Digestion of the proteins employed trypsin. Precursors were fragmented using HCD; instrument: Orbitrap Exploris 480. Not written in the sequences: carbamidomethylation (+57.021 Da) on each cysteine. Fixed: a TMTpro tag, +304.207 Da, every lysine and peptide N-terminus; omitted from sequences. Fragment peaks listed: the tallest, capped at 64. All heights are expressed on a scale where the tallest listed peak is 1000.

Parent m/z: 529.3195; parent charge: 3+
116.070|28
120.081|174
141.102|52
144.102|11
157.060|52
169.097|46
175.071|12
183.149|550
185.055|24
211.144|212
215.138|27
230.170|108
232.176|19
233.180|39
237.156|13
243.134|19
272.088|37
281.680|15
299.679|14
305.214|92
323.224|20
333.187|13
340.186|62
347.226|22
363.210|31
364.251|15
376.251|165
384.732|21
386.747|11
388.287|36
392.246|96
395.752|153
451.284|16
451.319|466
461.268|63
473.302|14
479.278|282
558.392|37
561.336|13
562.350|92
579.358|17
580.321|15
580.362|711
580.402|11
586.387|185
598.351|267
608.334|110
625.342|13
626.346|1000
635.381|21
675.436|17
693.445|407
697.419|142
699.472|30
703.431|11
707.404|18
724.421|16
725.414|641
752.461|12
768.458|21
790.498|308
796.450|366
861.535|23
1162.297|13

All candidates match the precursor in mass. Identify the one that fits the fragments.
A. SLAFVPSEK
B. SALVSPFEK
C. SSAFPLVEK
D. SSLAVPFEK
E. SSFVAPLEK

E. Count the b and y ions that match: 3 for A, 4 for B, 4 for C, 4 for D and 12 for E.

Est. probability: 0.99
Identified fragments: 120.081 immonium F, 141.102 int AP-CO, 169.097 int AP, 183.149 int PL-CO, 211.144 int PL, 215.138 int LE-CO, 243.134 int LE, 281.680 y2-H2O(2+), 305.214 whole tag, 340.186 int PLE, 347.226 y3(2+), 364.251 a1, 386.747 y4-H2O(2+), 392.246 b1, 395.752 y4(2+), 451.284 a2, 451.319 y1, 461.268 b2-H2O, 479.278 b2, 562.350 y2-H2O, 580.362 y2, 598.351 a3, 608.334 b3-H2O, 626.346 b3, 675.436 y3-H2O, 693.445 y3, 697.419 a4, 707.404 b4-H2O, 725.414 b4, 768.458 a5, 790.498 y4, 796.450 b5, 861.535 y5